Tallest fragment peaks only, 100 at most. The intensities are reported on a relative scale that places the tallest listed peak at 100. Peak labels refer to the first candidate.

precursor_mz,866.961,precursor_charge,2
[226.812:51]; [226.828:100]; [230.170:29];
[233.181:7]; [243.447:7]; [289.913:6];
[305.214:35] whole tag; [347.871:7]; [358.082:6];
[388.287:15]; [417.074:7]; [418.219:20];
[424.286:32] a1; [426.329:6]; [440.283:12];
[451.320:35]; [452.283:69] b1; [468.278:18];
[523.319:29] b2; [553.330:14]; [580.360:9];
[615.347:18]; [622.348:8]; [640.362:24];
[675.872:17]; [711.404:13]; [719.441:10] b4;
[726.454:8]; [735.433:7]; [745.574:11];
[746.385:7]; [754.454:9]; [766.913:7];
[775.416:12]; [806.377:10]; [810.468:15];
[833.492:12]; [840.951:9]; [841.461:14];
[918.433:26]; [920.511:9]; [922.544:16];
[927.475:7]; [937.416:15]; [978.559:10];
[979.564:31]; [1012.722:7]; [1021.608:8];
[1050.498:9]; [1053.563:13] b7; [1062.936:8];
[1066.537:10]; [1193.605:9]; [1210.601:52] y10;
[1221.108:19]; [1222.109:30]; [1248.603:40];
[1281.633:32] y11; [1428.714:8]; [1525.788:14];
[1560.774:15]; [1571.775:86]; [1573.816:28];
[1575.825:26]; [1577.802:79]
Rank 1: (tmtpro)-FAPVNYGFQMVR
Chance of being right: 0.90
Could also be: n/a
Formula: C75[13C]7H122N18[15N]2O19S
Monoisotopic mass: 1731.9091 Da
Intensity explained: 20%
Bonds covered: 4 of 11
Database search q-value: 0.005
Source protein: Oxidase-related protein (cbaB, Q6MI75)
Location: 190-201
Species: Bdellovibrio bacteriovorus
Stretches of unproven order: P3-V4, N5-G7, F8-R12
Looks chimeric with: (tmtpro)-FTSIGPLMEK(tmtpro), 2+, precursor 866.00. Ions: 451.320 y1; 553.330 b2; 580.360 y2; 640.362 b3; 711.404 y3; 810.468 b5; 978.559 y6

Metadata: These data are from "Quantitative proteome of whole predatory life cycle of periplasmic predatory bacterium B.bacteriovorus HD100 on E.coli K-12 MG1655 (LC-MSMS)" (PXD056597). The sample originates from Bdellovibrio bacteriovorus HD100. Sample details: strain: HD100 and K-12 MG1655; material: cell pellet; genotype: wild type; medium: Ca/HEPES buffer. Protein digestion was performed with trypsin. Which instrument? Orbitrap Fusion Lumos.